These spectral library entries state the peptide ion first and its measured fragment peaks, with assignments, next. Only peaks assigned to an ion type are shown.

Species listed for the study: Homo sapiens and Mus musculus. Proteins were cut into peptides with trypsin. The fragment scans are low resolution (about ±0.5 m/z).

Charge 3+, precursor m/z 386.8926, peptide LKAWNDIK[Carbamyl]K
	peak(147.1, 120) "y1"
	peak(157.2, 75) "b3^2"
	peak(242.2, 91) "b2"
	peak(307.4, 292) "b5^2"
	peak(318.3, 445) "y2"
	peak(364.8, 999) "b6^2"
	peak(431.4, 402) "y3"
	peak(459.4, 279) "y7^2"
	peak(523.5, 767) "y8^2"
	peak(546.4, 350) "y4"
	peak(728.4, 96) "b6"
Probability correct: 0.90